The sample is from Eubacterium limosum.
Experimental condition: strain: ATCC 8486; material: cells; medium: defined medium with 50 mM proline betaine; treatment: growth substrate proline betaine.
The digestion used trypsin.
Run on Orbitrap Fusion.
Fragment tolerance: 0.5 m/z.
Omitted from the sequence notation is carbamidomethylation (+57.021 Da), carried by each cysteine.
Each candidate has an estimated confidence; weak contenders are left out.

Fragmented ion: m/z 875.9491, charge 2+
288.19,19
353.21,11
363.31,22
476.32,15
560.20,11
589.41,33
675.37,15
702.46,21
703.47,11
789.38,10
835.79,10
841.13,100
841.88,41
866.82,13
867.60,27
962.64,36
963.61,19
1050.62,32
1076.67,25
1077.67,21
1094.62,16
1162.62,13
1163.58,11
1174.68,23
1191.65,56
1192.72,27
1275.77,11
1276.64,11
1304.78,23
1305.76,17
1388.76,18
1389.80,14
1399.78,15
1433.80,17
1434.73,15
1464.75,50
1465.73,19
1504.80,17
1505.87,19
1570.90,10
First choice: M(ox)VAELDNPYILITDK - firm, 99%
Elemental formula: C78H127N17O26S
Monoisotopic mass: 1749.8859 Da
Cleavages seen: 10 of 14
Measured neutral mass: 1749.884 Da
Fragment annotation:
288.19,19 (?)
353.21,11 (?)
363.31,22 (y3)
476.32,15 (y4)
560.20,11 (b5)
589.41,33 (y5)
675.37,15 (b6)
702.46,21 (y6)
703.47,11 (y6 13C)
789.38,10 (b7)
835.79,10 (?)
841.13,100 (?)
841.88,41 (?)
866.82,13 (precursor-18^2)
867.60,27 (?)
962.64,36 (y8)
963.61,19 (y8 13C)
1050.62,32 (?)
1076.67,25 (y9)
1077.67,21 (y9 13C)
1094.62,16 (?)
1162.62,13 (b10)
1163.58,11 (b10 13C)
1174.68,23 (y10-17)
1191.65,56 (y10)
1192.72,27 (y10 13C)
1275.77,11 (b11)
1276.64,11 (b11 13C)
1304.78,23 (y11)
1305.76,17 (y11 13C)
1388.76,18 (b12)
1389.80,14 (b12 13C)
1399.78,15 (?)
1433.80,17 (y12)
1434.73,15 (y12 13C)
1464.75,50 (?)
1465.73,19 (?)
1504.80,17 (y13)
1505.87,19 (y13 13C)
1570.90,10 (?)